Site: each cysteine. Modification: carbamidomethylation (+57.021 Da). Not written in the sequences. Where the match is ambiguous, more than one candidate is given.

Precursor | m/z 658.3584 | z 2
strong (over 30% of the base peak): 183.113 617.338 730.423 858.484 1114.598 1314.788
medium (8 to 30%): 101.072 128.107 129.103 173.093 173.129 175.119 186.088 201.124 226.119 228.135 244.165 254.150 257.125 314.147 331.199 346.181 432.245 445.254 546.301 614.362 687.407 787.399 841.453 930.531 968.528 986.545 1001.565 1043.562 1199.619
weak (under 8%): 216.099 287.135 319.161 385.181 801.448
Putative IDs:
1. VSGAASGVVVASPSK: 0.90
Mods: none
Chemical formula: C56H98N16O20
Monoisotopic mass: 1314.7143 Da
Error: -9.2 ppm
Share of listed intensity explained: 9%
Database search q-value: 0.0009
Taxon: Sordaria macrospora
Assigned peaks:
129.103: y1-H2O
226.119: b3-H2O
331.199: y3
687.407: y7
930.531: y10
1001.565: y11
1199.619: y14-NH3

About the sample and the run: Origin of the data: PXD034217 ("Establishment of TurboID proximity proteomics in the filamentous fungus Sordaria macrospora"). The sample is from Sordaria macrospora. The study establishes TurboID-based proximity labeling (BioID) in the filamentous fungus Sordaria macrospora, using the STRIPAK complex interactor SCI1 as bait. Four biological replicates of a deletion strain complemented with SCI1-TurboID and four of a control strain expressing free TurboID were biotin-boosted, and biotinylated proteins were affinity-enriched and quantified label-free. Recorded for this sample: material: mycelium; medium: Sordaria Westergaard's medium with 50 nM biotin and 40 mg/L arginine; time: 4 days growth; treatment: biotin boost 10 µM, 30 min; extract: biotin affinity purification (Strep-Tactin). The protease here was trypsin. Spectrometer: Q Exactive HF. These are deconvoluted peaks, so an ion of higher charge, the precursor included, can appear at its 1+ m/z.